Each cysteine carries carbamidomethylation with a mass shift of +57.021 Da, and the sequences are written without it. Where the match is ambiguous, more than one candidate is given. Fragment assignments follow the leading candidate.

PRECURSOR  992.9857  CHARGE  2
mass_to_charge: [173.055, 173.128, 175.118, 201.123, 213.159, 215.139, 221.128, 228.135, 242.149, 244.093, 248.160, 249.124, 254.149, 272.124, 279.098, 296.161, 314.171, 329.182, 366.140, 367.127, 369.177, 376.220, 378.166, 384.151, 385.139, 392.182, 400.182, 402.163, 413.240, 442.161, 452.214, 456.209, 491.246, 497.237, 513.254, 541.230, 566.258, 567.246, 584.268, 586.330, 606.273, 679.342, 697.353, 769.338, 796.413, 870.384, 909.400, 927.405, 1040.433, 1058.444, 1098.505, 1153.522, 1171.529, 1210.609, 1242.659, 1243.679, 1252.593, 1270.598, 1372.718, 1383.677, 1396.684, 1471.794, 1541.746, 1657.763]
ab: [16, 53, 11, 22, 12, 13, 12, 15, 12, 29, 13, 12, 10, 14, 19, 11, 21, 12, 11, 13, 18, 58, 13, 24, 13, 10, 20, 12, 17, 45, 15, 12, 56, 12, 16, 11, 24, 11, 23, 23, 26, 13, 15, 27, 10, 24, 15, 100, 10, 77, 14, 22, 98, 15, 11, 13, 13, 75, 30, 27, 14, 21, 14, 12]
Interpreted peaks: y2+ = 248.160; y4+ = 376.220; y5+ = 491.246; y6+ = 606.273; y7+ = 769.338; y8+ = 870.384; y9+ = 927.405; y10+ = 1058.444; y11+ = 1171.529; y12+ = 1270.598; y13+ = 1383.677; y15+ = 1541.746; b2+ = 201.123; b3+ = 329.182; y9-H2O+ = 909.400; y10-H2O+ = 1040.433; y11-H2O+ = 1153.522; y12-H2O+ = 1252.593; b6-H2O+ = 584.268; b7-H2O+ = 697.353; b8-H2O+ = 796.413; a2+ = 173.128; int DG = 173.055; int IV = 213.159; int TI = 215.139; int IQ = 242.149; int QD = 244.093; int YD = 279.098; int QDGT = 402.163
Sequence: SIQDGTIVLMGTYDDGATK (prob. 99%)
Mods: none | Chemical formula: C84H137N21O32S | Monoisotopic mass: 1983.9459 Da | Error: +5.5 ppm | Matched intensity: 62% | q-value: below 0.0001 | From protein: Protein FAM3C (FAM3C, A0A6J2BE04) | Location: 138-156 | Species: Zalophus californianus

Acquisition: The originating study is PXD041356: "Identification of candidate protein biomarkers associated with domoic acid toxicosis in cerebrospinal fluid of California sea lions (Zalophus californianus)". Taxonomy: Zalophus californianus. Proteomics of cerebrospinal fluid from stranded California sea lions to find candidate biomarkers of domoic acid toxicosis. Animals were grouped as acute toxicosis (n=8), chronic toxicosis (n=19) or no toxicosis (n=13), with 40 post-mortem CSF samples analysed label-free. Post-mortem CSF (100 µg protein) lysed in SDS/TEAB, reduced with DTT, alkylated with chloroacetamide, S-Trap trypsin digestion, C18 cleanup; nano-LC C18 65 min gradient on Orbitrap Fusion Lumos, positive mode, DDA with HCD. Experimental condition: material: cerebrospinal fluid; setting: stranded animals in rehabilitation, collected post-mortem. The peptides come from proteins digested with trypsin. Analysis was carried out on Orbitrap Fusion Lumos.